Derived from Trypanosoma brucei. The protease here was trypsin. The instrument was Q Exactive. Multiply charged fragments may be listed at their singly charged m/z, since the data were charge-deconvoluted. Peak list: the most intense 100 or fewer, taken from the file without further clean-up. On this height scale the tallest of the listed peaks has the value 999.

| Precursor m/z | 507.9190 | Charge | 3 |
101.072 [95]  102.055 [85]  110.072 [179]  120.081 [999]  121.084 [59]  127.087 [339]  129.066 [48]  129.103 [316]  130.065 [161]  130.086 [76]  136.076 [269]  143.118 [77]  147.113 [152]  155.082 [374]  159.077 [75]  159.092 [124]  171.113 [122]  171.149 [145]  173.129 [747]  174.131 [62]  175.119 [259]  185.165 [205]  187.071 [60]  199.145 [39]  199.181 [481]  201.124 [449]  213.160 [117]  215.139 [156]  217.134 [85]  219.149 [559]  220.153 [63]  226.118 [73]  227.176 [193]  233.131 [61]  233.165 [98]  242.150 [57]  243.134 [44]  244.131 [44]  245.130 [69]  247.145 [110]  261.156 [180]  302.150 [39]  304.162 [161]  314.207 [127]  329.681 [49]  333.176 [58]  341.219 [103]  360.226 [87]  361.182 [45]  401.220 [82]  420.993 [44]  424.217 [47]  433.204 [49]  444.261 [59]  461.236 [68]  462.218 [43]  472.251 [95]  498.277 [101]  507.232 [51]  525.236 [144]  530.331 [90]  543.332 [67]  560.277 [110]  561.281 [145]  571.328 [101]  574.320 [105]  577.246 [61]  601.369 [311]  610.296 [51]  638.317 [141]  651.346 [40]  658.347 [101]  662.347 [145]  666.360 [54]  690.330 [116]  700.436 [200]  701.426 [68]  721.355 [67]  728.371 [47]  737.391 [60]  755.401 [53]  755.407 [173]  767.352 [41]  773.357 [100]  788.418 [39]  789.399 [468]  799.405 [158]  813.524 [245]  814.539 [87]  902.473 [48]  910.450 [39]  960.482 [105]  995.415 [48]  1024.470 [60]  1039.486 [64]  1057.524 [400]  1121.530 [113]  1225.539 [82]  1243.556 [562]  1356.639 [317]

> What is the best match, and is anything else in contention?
{"FVGPPPAAM(ox)LSM(ox)GSK": "very strong, 99%"}

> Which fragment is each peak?
mz,ion
120.081,immonium F
121.084,immonium F M+1
129.103,y1-H2O
130.086,y1-NH3
147.113,y1
219.149,a2
220.153,a2 M+1
247.145,b2
304.162,b3
401.220,b4
461.236,y5-CH4SO
498.277,b5
525.236,y5
574.320,y6-CH4SO
638.317,y6
666.360,b7
721.355,y7-CH4SO
737.391,b8
767.352,y7-H2O
960.482,y10-CH4SO
1024.470,y10
1121.530,y11
1356.639,y14-H2O